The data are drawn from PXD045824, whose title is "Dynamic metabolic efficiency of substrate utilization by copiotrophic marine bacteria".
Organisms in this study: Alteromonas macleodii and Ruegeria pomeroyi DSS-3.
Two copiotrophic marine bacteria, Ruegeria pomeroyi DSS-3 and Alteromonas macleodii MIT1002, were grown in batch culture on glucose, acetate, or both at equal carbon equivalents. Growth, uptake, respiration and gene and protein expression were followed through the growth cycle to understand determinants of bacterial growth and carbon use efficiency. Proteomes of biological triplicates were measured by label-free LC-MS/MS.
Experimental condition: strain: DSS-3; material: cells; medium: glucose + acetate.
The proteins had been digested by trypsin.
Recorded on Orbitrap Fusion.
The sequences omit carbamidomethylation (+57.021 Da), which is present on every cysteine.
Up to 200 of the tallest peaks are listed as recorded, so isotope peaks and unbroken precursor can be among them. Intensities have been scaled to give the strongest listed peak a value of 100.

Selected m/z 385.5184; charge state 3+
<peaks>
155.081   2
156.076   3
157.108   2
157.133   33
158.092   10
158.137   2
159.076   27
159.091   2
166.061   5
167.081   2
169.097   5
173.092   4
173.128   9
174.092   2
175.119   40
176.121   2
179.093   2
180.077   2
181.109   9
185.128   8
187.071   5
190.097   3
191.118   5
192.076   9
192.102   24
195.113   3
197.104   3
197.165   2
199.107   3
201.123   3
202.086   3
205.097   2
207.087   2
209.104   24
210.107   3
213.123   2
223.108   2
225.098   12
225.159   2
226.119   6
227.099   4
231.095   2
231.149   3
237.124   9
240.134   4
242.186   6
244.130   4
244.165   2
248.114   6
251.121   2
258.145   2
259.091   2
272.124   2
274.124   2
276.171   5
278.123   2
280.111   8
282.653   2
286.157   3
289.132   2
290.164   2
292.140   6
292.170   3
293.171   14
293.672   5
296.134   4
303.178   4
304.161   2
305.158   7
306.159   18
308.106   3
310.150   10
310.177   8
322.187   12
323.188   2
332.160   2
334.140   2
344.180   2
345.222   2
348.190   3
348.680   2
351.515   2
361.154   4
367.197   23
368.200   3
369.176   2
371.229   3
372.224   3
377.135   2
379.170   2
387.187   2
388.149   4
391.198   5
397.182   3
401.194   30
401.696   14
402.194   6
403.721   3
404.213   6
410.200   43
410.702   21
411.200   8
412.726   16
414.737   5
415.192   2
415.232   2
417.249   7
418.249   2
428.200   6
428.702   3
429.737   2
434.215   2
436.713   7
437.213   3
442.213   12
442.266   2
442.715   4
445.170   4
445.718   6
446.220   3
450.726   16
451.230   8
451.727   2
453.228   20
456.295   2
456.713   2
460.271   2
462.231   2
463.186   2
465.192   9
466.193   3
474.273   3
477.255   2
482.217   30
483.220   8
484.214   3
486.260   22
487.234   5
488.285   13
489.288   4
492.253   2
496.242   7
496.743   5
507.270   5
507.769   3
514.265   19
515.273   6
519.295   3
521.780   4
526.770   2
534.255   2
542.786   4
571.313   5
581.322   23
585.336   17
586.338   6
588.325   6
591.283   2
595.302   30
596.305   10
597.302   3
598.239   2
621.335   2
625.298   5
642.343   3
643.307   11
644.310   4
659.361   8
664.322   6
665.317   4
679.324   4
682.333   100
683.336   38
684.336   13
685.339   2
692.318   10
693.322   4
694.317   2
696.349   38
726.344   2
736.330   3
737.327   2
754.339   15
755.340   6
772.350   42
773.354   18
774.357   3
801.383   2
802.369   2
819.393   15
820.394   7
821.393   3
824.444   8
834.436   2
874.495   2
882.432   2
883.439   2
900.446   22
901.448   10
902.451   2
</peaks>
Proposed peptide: YTAHSLCFR
Match confidence: 0.99
Elemental formula: C51H75N15O14S
Share of listed intensity explained: 37%
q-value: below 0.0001
Species: Ruegeria pomeroyi
Precursor neutral mass: 1153.533 Da
Order not shown by the fragments: none
Fragment ions: 682.333 is y5; 410.200 is y6^2; 175.119 is y1; 683.336 is y5 M+1; 482.217 is y3; 595.302 is y4; 401.194 is y6-H2O^2; 410.702 is y6^2 M+1; 819.393 is y6; 401.696 is y6-H2O^2 M+1; 684.336 is y5 M+2; 322.187 is y2; 310.150 is internal TAH; 158.092 is y1-NH3; 596.305 is y4 M+1; 465.192 is y3-NH3; 237.124 is a2; 483.220 is y3 M+1; 411.200 is y6^2 M+2; 820.394 is y6 M+1; 305.158 is y2-NH3; 496.242 is y8^2; 436.713 is y7-H2O^2; 292.140 is internal TAH-H2O; 664.322 is y5-H2O; 445.718 is y7^2; 402.194 is y6-H2O^2 M+2; 487.234 is y8-H2O^2; 496.743 is y8^2 M+1; 361.154 is internal SLC; 296.134 is internal AHS; 437.213 is y7-H2O^2 M+1; 397.182 is internal TAHS; 446.220 is y7^2 M+1; 466.193 is y3-NH3 M+1; 821.393 is y6 M+2; 278.123 is internal AHS-H2O; 801.383 is y6-H2O; 685.339 is y5 M+3; 157.108 is y1-H2O; 802.369 is y6-NH3; 323.188 is y2 M+1; 176.121 is y1 M+1
Another precursor seems to contribute: AALKEEFGYK (3+), giving 310.177 is y2; 367.197 is y3; 514.265 is y4; 642.343 is b6; 643.307 is y5; 772.350 is y6; 900.446 is y7